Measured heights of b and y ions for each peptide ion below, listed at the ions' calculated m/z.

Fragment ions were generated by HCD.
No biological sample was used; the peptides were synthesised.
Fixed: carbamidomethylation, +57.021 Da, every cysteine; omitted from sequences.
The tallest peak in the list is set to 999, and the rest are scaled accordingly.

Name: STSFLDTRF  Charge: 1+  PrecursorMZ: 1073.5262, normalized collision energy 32
166.086  7 <y1>; 189.087  24 <b2>; 276.119  29 <b3>
322.187  49 <y2>; 423.235  999 <y3>; 536.271  14 <b5>
538.262  27 <y4>; 798.414  14 <y6>; 885.446  25 <y7>
908.447  80 <b8>

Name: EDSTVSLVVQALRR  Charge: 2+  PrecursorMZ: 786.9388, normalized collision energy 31
175.119  166 <y1>; 245.077  27 <b2>; 331.220  10 <y2>
332.109  11 <b3>; 433.157  13 <b4>; 477.814  9 <y8^2>
521.330  37 <y9^2>; 532.225  10 <b5>; 570.864  23 <y10^2>
619.257  10 <b6>; 621.388  24 <y11^2>; 643.400  26 <y5>
664.904  999 <y12^2>; 722.418  137 <y13^2>; 732.341  10 <b7>
742.468  31 <y6>; 841.537  37 <y7>; 954.621  11 <y8>
1041.653  60 <y9>; 1398.759  60 <b13>

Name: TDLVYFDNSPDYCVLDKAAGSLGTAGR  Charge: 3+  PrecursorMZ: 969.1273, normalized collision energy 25
175.119  16 <y1>; 217.082  160 <b2>; 232.140  16 <y2>
303.178  14 <y3>; 330.166  999 <b3>; 404.225  11 <y4>
429.234  432 <b4>; 461.247  42 <y5>; 494.780  23 <y11^2>
552.294  22 <y12^2>; 592.298  139 <b5>; 608.836  30 <y13^2>
658.370  13 <y14^2>; 661.363  18 <y7>; 718.384  88 <y8>
738.385  25 <y15^2>; 739.366  52 <b6>; 789.421  68 <y9>
819.917  37 <y16^2>; 854.393  33 <b7>; 860.458  90 <y10>
877.431  16 <y17^2>; 925.957  237 <y18^2>; 988.553  60 <y11>
1026.494  110 <y20^2>; 1055.468  26 <b9>; 1084.008  201 <y21^2>
1103.580  29 <y12>; 1157.542  270 <y22^2>; 1216.664  27 <y13>
1239.074  266 <y23^2>; 1288.608  34 <y24^2>; 1475.763  9 <y15>
1638.827  10 <y16>

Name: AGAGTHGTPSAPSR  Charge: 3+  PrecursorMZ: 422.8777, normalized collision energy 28
129.066  267 <b2>; 175.119  98 <y1>; 180.106  206 <y3^2>
200.103  53 <b3>; 215.624  40 <y4^2>; 262.151  31 <y2>
307.666  302 <y6^2>; 359.204  598 <y3>; 419.196  33 <b10^2>
430.241  189 <y4>; 454.715  45 <b11^2>; 455.230  195 <y9^2>
495.231  46 <b6>; 505.754  44 <y10^2>; 517.273  236 <y5>
534.265  240 <y11^2>; 569.784  510 <y12^2>; 598.294  999 <y13^2>
614.326  431 <y6>; 653.300  175 <b8>; 715.373  40 <y7>
772.395  201 <y8>; 837.385  71 <b10>; 909.454  32 <y9>

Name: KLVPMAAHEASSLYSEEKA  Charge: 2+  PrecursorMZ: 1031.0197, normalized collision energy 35
218.150  763 <y2>; 242.186  201 <b2>; 341.255  999 <b3>
347.193  282 <y3>; 476.235  101 <y4>; 524.784  104 <b10^2>
563.267  308 <y5>; 568.300  62 <b11^2>; 611.816  174 <b12^2>
640.385  112 <b6>; 711.422  152 <b7>; 726.330  249 <y6>
839.415  106 <y7>; 848.481  123 <b8>; 860.896  446 <y16^2>
926.447  132 <y8>; 986.496  107 <b18^2>; 1013.479  392 <y9>
1084.516  173 <y10>; 1213.558  92 <y11>; 1335.709  84 <b13>
1350.617  174 <y12>; 1421.654  74 <y13>

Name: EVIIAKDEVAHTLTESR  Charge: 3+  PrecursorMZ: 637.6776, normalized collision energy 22
175.119  27 <y1>; 229.118  528 <b2>; 262.151  568 <y2>
342.202  341 <b3>; 391.194  45 <y3>; 422.220  361 <y7^2>
455.286  137 <b4>; 457.738  93 <y8^2>; 492.241  139 <y4>
499.282  29 <b9^2>; 507.272  88 <y9^2>; 526.324  63 <b5>
571.794  236 <y10^2>; 603.330  454 <b11^2>; 605.325  325 <y5>
629.307  408 <y11^2>; 653.854  319 <b12^2>; 693.355  428 <y12^2>
706.373  462 <y6>; 710.396  74 <b13^2>; 728.873  999 <y13^2>
769.445  94 <b7>; 785.415  962 <y14^2>; 825.441  432 <b15^2>
841.957  776 <y15^2>; 843.432  136 <y7>; 898.488  68 <b8>
914.469  41 <y8>; 997.556  44 <b9>; 1068.594  124 <b10>

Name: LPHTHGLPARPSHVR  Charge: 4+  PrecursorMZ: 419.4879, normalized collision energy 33
175.119  234 <y1>; 211.144  90 <b2>; 251.149  36 <y6^3>
274.187  40 <y2>; 307.179  157 <y8^3>; 322.169  106 <b6^2>
378.711  35 <b7^2>; 409.567  66 <y11^3>; 411.738  54 <y7^2>
443.250  63 <y12^3>; 460.265  999 <y8^2>; 488.936  353 <y13^3>
521.287  407 <y14^3>; 545.317  320 <y10^2>; 595.331  105 <y5>
613.847  309 <y11^2>; 643.331  43 <b6>; 664.371  391 <y12^2>
732.900  46 <y13^2>

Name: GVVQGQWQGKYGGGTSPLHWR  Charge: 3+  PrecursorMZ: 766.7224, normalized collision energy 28
157.097  250 <b2>; 175.119  76 <y1>; 249.632  23 <y3^2>
256.166  269 <b3>; 354.701  116 <y5^2>; 361.198  102 <y2>
384.224  65 <b4>; 398.217  73 <y6^2>; 441.246  55 <b5>
477.251  28 <y8^2>; 498.257  101 <y3>; 505.762  66 <y9^2>
534.273  71 <y10^2>; 534.783  49 <b10^2>; 569.304  42 <b6>
611.341  33 <y4>; 615.804  76 <y11^2>; 616.315  64 <b11^2>
644.825  29 <b12^2>; 679.852  60 <y12^2>; 755.383  108 <b7>
772.392  182 <y14^2>; 795.426  148 <y6>; 865.432  482 <y15^2>
896.474  66 <y7>; 929.461  127 <y16^2>; 940.464  44 <b9>
953.495  43 <y8>; 957.972  999 <y17^2>; 969.484  42 <b19^2>
1010.517  116 <y9>; 1022.001  484 <y18^2>; 1067.538  200 <y10>
1068.558  138 <b10>; 1071.535  257 <y19^2>; 1230.601  137 <y11>
1231.622  84 <b11>

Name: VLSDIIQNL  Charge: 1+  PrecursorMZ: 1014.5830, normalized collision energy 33
132.102  46 <y1>; 213.160  422 <b2>; 246.145  97 <y2>
300.192  82 <b3>; 374.203  99 <y3>; 415.219  999 <b4>
487.287  32 <y4>; 528.303  608 <b5>; 641.387  99 <b6>
769.445  29 <b7>; 883.488  8 <b8>

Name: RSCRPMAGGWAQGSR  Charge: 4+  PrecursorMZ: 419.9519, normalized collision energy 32
175.119  266 <y1>; 224.119  23 <y4^2>; 244.140  28 <b2>
262.151  123 <y2>; 280.640  44 <b4^2>; 319.172  956 <y3>
381.188  28 <y7^2>; 387.180  30 <b10^3>; 394.686  36 <b6^2>
430.205  659 <b7^2>; 447.231  711 <y4>; 458.716  169 <b8^2>
487.226  999 <b9^2>; 518.268  234 <y5>; 559.264  20 <y11^2>
580.266  703 <b10^2>; 615.785  276 <b11^2>; 973.445  33 <b9>

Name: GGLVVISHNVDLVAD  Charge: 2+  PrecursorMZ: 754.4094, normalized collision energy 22
134.045  39 <y1>; 205.082  201 <y2>; 304.150  194 <y3>
327.203  38 <b4>; 426.271  42 <b5>; 532.261  25 <y5>
546.296  351 <b11^2>; 602.838  999 <b12^2>; 652.372  487 <b13^2>
687.891  180 <b14^2>; 976.557  91 <b10>; 1091.584  242 <b11>
1181.616  22 <y11>; 1204.668  461 <b12>; 1303.737  138 <b13>